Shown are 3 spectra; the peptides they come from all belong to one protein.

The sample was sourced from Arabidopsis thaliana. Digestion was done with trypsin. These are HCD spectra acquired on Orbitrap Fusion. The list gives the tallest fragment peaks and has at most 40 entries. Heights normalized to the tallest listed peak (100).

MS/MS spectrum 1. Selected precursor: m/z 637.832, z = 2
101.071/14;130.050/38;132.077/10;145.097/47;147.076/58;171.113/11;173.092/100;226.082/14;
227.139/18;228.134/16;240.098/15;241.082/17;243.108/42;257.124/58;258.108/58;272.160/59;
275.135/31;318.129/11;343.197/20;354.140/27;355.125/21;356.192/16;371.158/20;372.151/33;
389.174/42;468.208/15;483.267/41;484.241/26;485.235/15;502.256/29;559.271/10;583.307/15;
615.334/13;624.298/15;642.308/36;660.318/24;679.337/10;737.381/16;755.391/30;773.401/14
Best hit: TAVATDTILNQQ (prob. 99%)
Peaks accounted for:
b2: 173.092
b3: 272.160
y1: 147.076
y2-H2O: 257.124
y2-NH3: 258.108
a2: 145.097
int NQ: 243.108
y3: 389.174
y1-NH3: 130.050
b7-H2O: 642.308
y3-NH3: 372.151
y2: 275.135
b8-H2O: 755.391
y4: 502.256
b7: 660.318
b4: 343.197
int LN: 228.134
int LNQ: 356.192
y4-NH3: 485.235
b8: 773.401
imm Q: 101.071
int AV: 171.113
int TDT: 318.129
b6: 559.271

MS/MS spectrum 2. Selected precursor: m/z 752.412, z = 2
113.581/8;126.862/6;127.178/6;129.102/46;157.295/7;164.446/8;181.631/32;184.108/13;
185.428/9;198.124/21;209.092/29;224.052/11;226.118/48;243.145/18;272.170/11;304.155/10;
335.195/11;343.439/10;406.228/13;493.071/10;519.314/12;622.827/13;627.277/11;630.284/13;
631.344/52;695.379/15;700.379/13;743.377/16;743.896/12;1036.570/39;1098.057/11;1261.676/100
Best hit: NKPQFQEIIASTK (prob. 99%)
Peaks accounted for:
y11: 1261.676
y11^2+: 631.344
b2-NH3: 226.118
y1-H2O: 129.102
y9: 1036.570
b2: 243.145
b6: 743.377
y12^2+: 695.379
y4: 406.228
y11-NH3^2+: 622.827
int PQFQE: 630.284
parent-NH3^2+: 743.896
y5: 519.314
y3: 335.195

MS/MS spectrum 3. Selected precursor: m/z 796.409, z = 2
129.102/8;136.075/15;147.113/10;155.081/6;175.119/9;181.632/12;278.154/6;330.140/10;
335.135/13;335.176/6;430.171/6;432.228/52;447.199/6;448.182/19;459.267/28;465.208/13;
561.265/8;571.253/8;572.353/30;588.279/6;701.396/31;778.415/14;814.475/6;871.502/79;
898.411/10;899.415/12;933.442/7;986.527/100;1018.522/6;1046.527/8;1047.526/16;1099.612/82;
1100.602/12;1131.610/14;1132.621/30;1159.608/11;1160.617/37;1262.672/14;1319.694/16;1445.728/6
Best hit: GTNGYLDGLEIGQVR (prob. 99%)
Peaks accounted for:
y9: 986.527
y10: 1099.612
y8: 871.502
y6: 701.396
y5: 572.353
y4: 459.267
y12: 1319.694
imm Y: 136.075
y11: 1262.672
int NGY: 335.135
b4: 330.140
y1: 175.119
b6-H2O: 588.279
y7: 814.475

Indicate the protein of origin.
ATP synthase subunit alpha, chloroplastic (atpA, P56757).

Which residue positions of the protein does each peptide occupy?
TAVATDTILNQQ (177-188), GTNGYLDGLEIGQVR (441-455), NKPQFQEIIASTK (468-480).

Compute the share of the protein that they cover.
Out of 507 residues, 40; that is 8%.